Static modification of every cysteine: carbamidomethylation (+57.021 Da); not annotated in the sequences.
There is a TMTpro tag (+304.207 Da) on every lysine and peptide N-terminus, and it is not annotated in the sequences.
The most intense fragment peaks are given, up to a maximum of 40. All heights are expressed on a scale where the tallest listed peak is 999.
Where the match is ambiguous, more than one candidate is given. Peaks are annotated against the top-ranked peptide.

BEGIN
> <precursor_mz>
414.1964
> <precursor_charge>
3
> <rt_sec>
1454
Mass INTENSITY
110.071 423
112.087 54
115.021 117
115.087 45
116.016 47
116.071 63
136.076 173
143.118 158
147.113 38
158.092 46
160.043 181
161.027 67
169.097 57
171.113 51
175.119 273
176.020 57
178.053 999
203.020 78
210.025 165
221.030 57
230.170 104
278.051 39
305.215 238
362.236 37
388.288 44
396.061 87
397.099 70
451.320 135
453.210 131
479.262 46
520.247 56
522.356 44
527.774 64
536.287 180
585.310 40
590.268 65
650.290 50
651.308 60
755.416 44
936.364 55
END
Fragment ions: 175.119 [y1], 453.210 [y3], 590.268 [y4], 362.236 [b1], 651.308 [b3], 158.092 [y1-17], 110.071 [H immonium], 112.087 [R-17 immonium], 136.076 [Y immonium], 305.215 [intact tag]
ID: GCEHYDR (strong, 95%)
PTMs: only the fixed ones
Calculated mass: 1239.5627 Da
Precursor mass error: +3.8 ppm
Explained intensity: 32%
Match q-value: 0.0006
Protein: RING finger and CHY zinc finger domain-containing protein 1 (Rchy1, Q9CR50)
Neutral mass: 1239.567 Da

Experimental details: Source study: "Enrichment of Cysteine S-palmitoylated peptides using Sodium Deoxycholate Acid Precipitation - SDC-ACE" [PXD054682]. Species listed for the study: Acyrthosiphon pisum and Mus musculus. Conditions of this sample: material: tissue membrane protein fraction (pooled TMT mix of six tissues); tmt channels: kidney, heart, brain, liver, brown adipose tissue, white adipose tissue (2 replicates each), tissue mixture; extract: SDC-ACE enriched de-palmitoylated peptides; method: TMTpro labelling, high pH RP fractionation, Orbitrap Exploris 480, HCD; fraction: high pH fraction 04. Cleavage enzyme: trypsin. Ions fragmented via HCD.